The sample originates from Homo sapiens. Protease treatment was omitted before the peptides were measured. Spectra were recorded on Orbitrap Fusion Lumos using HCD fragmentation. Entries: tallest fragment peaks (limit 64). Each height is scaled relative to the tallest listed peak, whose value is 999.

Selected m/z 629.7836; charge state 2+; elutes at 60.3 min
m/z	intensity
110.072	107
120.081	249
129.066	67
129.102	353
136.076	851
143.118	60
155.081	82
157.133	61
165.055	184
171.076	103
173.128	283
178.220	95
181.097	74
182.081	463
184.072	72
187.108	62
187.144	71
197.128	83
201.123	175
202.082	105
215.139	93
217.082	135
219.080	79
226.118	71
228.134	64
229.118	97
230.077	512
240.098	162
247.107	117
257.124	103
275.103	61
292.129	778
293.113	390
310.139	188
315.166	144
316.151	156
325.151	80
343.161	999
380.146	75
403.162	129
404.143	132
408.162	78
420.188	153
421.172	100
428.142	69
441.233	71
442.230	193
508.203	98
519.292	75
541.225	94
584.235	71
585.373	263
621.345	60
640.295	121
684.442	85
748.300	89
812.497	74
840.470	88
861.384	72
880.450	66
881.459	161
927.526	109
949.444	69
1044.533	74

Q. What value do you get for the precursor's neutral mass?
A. 1257.553 Da, from (m/z − 1.00728) × 2.

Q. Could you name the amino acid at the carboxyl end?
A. Y = tyrosine.

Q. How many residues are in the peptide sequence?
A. 10 amino acid residues.

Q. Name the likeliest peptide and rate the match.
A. NDLVSEYQQY - almost certain

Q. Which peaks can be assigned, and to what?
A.
m/z 136.076: imm(Y)
m/z 182.081: y1+
m/z 187.108: internal-VS
m/z 201.123: internal-DL-CO
m/z 202.082: a2+
m/z 217.082: internal-SE
m/z 229.118: internal-DL
m/z 230.077: b2+
m/z 257.124: internal-QQ
m/z 292.129: y2-H2O+
m/z 293.113: y2-NH3+
m/z 310.139: y2+
m/z 315.166: a3+
m/z 316.151: internal-VSE
m/z 325.151: b3-H2O+
m/z 343.161: b3+
m/z 380.146: internal-SEY
m/z 420.188: y3-H2O+
m/z 421.172: y3-NH3+
m/z 442.230: b4+
m/z 508.203: internal-SEYQ
m/z 584.235: y4-NH3+
m/z 640.295: b6-H2O+